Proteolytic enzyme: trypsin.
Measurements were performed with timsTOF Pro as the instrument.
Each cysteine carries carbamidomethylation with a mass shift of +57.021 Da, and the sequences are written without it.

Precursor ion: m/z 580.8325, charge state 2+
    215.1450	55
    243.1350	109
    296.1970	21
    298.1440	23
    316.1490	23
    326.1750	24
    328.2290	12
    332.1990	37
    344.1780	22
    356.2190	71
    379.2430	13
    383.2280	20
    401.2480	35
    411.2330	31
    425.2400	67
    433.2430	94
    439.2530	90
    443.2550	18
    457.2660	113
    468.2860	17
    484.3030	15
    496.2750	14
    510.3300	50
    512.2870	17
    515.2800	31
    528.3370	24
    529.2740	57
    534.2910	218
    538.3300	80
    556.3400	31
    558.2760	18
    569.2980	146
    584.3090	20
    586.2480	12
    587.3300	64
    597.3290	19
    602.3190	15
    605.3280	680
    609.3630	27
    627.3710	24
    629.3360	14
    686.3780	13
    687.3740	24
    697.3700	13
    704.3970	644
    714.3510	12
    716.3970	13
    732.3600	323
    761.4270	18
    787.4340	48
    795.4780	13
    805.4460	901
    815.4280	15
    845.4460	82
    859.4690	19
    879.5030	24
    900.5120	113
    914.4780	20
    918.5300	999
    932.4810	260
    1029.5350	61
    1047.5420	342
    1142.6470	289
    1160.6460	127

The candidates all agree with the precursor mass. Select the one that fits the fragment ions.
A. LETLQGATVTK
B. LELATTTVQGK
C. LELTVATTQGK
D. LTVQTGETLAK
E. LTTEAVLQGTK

LELTVATTQGK, option C.

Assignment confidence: 99%
Annotation:
243.14 → b2
356.22 → b3
433.24 → y4
439.25 → b4-H2O
443.26 → internal-ELTV
457.27 → b4
515.28 → y10-H2O(2+)
534.29 → y5
538.33 → b5-H2O
556.34 → b5
605.33 → y6
609.36 → b6-H2O
627.37 → b6
687.37 → y7-NH3
704.40 → y7
787.43 → y8-H2O
805.45 → y8
900.51 → y9-H2O
918.53 → y9